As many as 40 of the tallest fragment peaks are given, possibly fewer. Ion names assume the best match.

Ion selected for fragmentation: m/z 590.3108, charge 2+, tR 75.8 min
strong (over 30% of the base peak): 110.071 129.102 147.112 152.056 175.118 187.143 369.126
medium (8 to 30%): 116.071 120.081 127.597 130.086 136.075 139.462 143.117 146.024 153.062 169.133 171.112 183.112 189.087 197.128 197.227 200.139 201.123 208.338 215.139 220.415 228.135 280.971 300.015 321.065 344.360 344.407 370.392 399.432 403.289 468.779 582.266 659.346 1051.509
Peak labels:
129.102 → y1-H2O
130.086 → y1-NH3
147.112 → y1
369.126 → y2
1051.509 → y8
Proposed sequence: KDILEVIC(+119.00)K - weak
Measured neutral mass: 1178.607 Da

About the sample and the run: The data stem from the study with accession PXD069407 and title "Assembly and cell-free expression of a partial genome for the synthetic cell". Sample conditions: material: cell-free expression reaction (PURE system); time: 16 h at 37 °C; extract: tryptic digest. Proteins were subjected to digestion with trypsin. Measurements were performed with Q Exactive as the instrument.